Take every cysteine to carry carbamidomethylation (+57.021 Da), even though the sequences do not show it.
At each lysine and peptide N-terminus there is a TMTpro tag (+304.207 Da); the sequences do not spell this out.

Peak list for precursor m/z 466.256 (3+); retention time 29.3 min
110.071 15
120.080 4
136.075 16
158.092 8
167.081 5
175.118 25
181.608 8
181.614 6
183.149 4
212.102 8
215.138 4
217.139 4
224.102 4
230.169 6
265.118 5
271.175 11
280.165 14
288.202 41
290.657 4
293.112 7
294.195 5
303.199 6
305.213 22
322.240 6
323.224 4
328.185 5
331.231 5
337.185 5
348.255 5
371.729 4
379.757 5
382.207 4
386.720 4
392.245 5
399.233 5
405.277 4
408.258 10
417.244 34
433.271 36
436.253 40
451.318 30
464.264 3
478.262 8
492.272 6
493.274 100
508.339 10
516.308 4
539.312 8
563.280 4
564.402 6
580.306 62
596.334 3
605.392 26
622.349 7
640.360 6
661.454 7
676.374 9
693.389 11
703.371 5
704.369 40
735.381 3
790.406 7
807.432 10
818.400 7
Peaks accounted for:
| m/z | ion |
|---|---|
| 175.118 | y1 +R |
| 288.202 | y2 +L |
| 417.244 | y3 +E |
| 580.306 | y4 +Y |
| 290.657 | y4^2 |
| 693.389 | y5 +I |
| 807.432 | y6 +N |
| 436.253 | b1 +M |
| 493.274 | b2 +G |
| 704.369 | b4 +PN |
| 158.092 | y1-17 |
| 271.175 | y2-17 |
| 399.233 | y3-18 |
| 563.280 | y4-17 |
| 790.406 | y6-17 |
| 408.258 | a1 |
| 676.374 | a4 |
| 212.102 | internal PN |
| 265.118 | internal YE-28 |
| 293.112 | internal YE |
| 382.207 | internal GPNI |
| 136.075 | imm. Y |
| 305.213 | whole tag |
Peptide: MGPNIYELR (99%)
Elemental formula: C56[13C]7H102N14[15N]2O17S; Theoretical neutral mass: 1395.7505 Da; Explained intensity: 61%; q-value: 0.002; Organism: Homo sapiens; Neutral mass: 1395.746 Da; Order not fixed by the main ion series: none

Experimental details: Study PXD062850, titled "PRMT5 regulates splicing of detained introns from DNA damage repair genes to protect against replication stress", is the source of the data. Origin (species): Homo sapiens. Conditions of this sample: material: Merkel cell carcinoma cells. Protease used: trypsin. The mass spectrometer used was Orbitrap Eclipse, with HCD as the fragmentation method.